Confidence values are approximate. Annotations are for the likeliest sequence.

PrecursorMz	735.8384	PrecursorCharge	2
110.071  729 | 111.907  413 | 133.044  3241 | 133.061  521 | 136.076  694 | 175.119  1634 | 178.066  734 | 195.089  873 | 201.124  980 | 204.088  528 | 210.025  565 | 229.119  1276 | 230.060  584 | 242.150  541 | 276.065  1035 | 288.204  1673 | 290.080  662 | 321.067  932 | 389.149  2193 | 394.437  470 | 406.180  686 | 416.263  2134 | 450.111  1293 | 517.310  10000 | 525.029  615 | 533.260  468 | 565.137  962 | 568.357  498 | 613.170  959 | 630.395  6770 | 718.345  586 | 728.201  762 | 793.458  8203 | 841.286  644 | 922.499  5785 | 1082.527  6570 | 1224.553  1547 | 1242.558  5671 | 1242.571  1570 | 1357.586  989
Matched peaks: 175.12 [y1 +R], 288.20 [y2 +L], 416.26 [y3 +Q], 517.31 [y4 +T], 630.40 [y5 +I], 793.46 [y6 +Y], 922.50 [y7 +E], 1082.53 [y8 +C[Carbamidomethyl]], 1242.56 [y9 +C[Carbamidomethyl]], 1357.59 [y10 +D], 229.12 [b2 +LD], 389.15 [b3 +C[Carbamidomethyl]], 841.29 [b6 +C[Carbamidomethyl]EY], 533.26 [y8-17^2+], 1224.55 [y9-18], 201.12 [a2], 242.15 [internal QL], 276.07 [internal DC[Carbamidomethyl]], 290.08 [internal C[Carbamidomethyl]E], 321.07 [internal C[Carbamidomethyl]C[Carbamidomethyl]], 450.11 [internal C[Carbamidomethyl]C[Carbamidomethyl]E], 565.14 [internal DC[Carbamidomethyl]C[Carbamidomethyl]E], 133.04 [C(cam) immonium], 136.08 [Y immonium]
Possible peptides:
1. LDC[Carbamidomethyl]C[Carbamidomethyl]EYITQLR - 99%
Modifications: carbamidomethylation on C3 and carbamidomethylation on C4; Monoisotopic mass: 1469.6643 Da; Precursor error: -1.4 ppm; Backbone bonds with an ion: 10 of 10; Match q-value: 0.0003

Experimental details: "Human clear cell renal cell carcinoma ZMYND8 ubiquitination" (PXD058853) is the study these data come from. The sample was sourced from Homo sapiens. Recorded for this sample: strain: HEK293T; material: cell lysate immunoprecipitate; genotype: overexpression of tagged ZMYND8, ubiquitin and SPOP. The peptides come from proteins digested with trypsin. The instrument in this experiment was LTQ Orbitrap Elite. Multiply charged fragments may be listed at their singly charged m/z, since the data were charge-deconvoluted.